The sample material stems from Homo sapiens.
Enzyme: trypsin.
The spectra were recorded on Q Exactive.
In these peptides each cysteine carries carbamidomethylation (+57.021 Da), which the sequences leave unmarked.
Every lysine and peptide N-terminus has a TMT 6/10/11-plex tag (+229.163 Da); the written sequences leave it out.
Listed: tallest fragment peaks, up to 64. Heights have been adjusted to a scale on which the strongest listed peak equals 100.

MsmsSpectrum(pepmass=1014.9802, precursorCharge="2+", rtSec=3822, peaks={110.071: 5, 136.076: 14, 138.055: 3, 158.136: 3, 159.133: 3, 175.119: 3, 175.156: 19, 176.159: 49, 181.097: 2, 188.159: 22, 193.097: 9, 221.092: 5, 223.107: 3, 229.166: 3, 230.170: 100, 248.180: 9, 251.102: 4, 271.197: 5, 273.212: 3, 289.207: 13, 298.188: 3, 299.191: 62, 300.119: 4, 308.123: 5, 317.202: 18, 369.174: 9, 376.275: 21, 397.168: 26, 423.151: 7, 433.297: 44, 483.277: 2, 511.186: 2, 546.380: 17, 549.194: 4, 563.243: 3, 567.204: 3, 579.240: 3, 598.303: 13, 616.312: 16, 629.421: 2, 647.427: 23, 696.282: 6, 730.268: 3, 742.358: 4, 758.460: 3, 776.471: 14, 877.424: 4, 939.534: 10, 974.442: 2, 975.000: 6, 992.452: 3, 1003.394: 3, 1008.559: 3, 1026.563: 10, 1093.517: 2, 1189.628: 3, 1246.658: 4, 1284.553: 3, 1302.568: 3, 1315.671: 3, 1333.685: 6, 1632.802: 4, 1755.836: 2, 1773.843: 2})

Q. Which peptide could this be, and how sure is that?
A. S[Phospho]PSDSGYSYETIGK
Confidence: 99%

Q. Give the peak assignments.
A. 230.170 [cleaved tag]; 433.297 [y2]; 397.168 [b1]; 647.427 [y4]; 376.275 [y1]; 546.380 [y3]; 136.076 [immonium Y]; 776.471 [y5]; 598.303 [b4-H3PO4]; 939.534 [y6]; 1026.563 [y7]; 369.174 [a1]; 423.151 [internal-DSGY]; 696.282 [b4]; 1333.685 [y10]; 308.123 [internal-SGY]; 300.119 [internal-PSD]; 1246.658 [y9]; 1632.802 [y13]; 742.358 [b6-H3PO4]; 992.452 [b8-H3PO4]; 563.243 [b3-H2O]; 758.460 [y5-H2O]; 1284.553 [b10-H3PO4]; 1189.628 [y8]; 1315.671 [y10-H2O]; 1003.394 [b7]; 1008.559 [y7-H2O]; 483.277 [b3-H3PO4]; 629.421 [y4-H2O]

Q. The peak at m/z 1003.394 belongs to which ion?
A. The peak at m/z 1003.394 is b7: the first 7 residues (SPSDSGY), charge 1+.

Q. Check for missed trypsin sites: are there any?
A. No, none.

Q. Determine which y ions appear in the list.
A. y1, y2, y3, y4, y5, y6, y7, y8, y9, y10 and y13.

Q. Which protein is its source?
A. Microtubule-associated protein 1B (MAP1B, P46821), residues 1915 to 1928.